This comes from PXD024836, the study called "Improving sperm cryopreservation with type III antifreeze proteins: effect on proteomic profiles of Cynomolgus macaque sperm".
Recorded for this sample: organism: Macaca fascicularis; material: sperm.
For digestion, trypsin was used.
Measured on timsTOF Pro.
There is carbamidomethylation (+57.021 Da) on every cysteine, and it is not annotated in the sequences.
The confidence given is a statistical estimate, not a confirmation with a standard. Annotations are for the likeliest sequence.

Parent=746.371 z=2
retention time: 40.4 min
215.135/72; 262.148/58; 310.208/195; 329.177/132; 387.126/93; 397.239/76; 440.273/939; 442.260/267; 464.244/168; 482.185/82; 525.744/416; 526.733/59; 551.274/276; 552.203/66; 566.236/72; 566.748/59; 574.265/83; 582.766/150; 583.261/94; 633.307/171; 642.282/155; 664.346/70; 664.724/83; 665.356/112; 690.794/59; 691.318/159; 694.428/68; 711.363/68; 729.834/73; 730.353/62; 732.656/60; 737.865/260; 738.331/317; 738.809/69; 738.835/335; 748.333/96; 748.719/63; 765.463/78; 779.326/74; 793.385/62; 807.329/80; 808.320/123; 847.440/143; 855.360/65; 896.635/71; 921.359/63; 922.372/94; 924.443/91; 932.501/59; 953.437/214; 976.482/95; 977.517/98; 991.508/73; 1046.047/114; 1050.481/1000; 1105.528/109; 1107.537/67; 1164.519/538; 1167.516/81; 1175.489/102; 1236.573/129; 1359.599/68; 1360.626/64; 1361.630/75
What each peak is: 464.244 = y4, 551.274 = y5 +S, 953.437 = y8 +CEI, 1050.481 = y9 +P, 525.744 = y9^2+, 1164.519 = y10 +N, 582.766 = y10^2+, 215.135 = b2 +LT, 442.260 = b4 +IN, 1360.626 = y12-H2O, 1361.630 = y12-NH3, 310.208 = b3-H2O, 924.443 = b8-NH3, 737.865 = p-NH3^2+, 329.177 = int. TIN, 387.126 = int. PCE
Rank 1: LTINPCEISGYPK, probability 0.99
Formula: C66H106N16O21S; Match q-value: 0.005; Neutral mass: 1490.727 Da; Residues the ladder does not order: L1-T2, C6-I8, G10-K13